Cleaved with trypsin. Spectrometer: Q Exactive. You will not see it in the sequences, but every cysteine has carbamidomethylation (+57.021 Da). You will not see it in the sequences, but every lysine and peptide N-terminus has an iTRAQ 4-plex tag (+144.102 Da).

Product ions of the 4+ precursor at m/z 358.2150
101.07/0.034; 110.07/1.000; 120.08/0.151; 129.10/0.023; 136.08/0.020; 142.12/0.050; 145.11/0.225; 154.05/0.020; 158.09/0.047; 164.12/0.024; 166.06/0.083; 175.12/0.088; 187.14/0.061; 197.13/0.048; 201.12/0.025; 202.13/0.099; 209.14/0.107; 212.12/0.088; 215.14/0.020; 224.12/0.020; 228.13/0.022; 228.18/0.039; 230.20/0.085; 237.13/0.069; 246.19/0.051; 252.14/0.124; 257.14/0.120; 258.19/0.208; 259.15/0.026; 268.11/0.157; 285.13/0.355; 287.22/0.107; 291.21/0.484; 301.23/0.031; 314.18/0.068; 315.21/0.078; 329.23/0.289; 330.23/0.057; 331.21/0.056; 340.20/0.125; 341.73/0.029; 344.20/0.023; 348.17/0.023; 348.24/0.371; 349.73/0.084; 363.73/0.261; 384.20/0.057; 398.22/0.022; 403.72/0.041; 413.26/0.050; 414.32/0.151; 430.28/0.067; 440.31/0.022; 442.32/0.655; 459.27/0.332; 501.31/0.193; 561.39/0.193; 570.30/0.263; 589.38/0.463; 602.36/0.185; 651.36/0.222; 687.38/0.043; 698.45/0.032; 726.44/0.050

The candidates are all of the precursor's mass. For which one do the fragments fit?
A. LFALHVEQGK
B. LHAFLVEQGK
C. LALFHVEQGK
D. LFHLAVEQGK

C, LALFHVEQGK.

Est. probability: 99%
Interpreted peaks: 291.21: y1, 348.24: y2, 258.19: b1, 329.23: b2, 442.32: b3, 589.38: b4, 726.44: b5, 363.73: b5++, 413.26: b6++, 330.23: y2-H2O, 331.21: y2-NH3, 459.27: y3-NH3, 687.38: y5-NH3, 230.20: a1, 301.23: a2, 414.32: a3, 561.39: a4, 698.45: a5, 209.14: HV-CO internal, 237.13: HV internal, 257.14: FH-CO internal, 285.13: FH internal, 384.20: FHV internal, 398.22: LFH internal, 101.07: imm Q, 110.07: imm H, 120.08: imm F, 145.11: tag ion